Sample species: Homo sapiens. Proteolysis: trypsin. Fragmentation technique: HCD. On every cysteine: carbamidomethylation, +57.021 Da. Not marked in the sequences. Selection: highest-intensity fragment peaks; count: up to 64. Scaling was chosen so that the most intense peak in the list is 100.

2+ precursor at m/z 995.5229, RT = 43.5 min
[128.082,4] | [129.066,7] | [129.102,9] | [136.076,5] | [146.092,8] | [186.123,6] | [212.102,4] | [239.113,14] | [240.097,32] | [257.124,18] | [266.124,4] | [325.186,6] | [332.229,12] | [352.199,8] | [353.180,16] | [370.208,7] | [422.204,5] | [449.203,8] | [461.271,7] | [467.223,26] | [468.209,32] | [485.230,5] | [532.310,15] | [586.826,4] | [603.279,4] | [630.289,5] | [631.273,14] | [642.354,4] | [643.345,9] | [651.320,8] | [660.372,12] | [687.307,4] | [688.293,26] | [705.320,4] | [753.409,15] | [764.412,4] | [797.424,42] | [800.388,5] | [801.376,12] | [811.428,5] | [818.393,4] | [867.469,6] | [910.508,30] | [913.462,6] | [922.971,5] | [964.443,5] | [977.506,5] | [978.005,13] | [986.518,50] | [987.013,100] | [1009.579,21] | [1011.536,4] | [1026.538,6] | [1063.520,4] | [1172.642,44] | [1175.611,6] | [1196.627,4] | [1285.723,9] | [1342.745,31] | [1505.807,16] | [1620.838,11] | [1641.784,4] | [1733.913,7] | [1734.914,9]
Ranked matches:
1. QQLDYGIYVIHQAEGKK | very high, 99%
Modified residues: none
Formula: C90H140N24O27
Explained intensity: 89%
Backbone bonds with an ion: 13 of 16
From protein: Beta-1,4-galactosyltransferase 4 (B4GALT4, O60513)
Protein's organism: Homo sapiens
Measured neutral mass: 1989.031 Da
Peak labels: 129.102 y1-H2O, 136.076 immonium Y, 186.123 int GK, 239.113 b2-H2O, 240.097 b2-NH3, 257.124 b2, 266.124 int HQ, 332.229 y3, 352.199 b3-H2O, 353.180 b3-NH3, 370.208 b3, 449.203 int LDYG, 461.271 y4, 467.223 b4-H2O, 468.209 b4-NH3, 485.230 b4, 532.310 y5, 586.826 y10++, 630.289 b5-H2O, 631.273 b5-NH3, 642.354 y6-H2O, 643.345 y6-NH3, 660.372 y6, 687.307 b6-H2O, 688.293 b6-NH3, 705.320 b6, 753.409 y13++, 797.424 y7, 800.388 b7-H2O, 801.376 b7-NH3, 818.393 b7, 867.469 y15++, 910.508 y8, 913.462 b16-H2O++, 922.971 y16-NH3++, 964.443 b8-NH3, 986.518 precursor-H2O++, 987.013 precursor-NH3++, 1009.579 y9, 1063.520 b9-NH3, 1172.642 y10, 1175.611 b10-H2O, 1285.723 y11, 1342.745 y12, 1505.807 y13, 1620.838 y14, 1641.784 b14-NH3, 1733.913 y15, 1734.914 y15 13C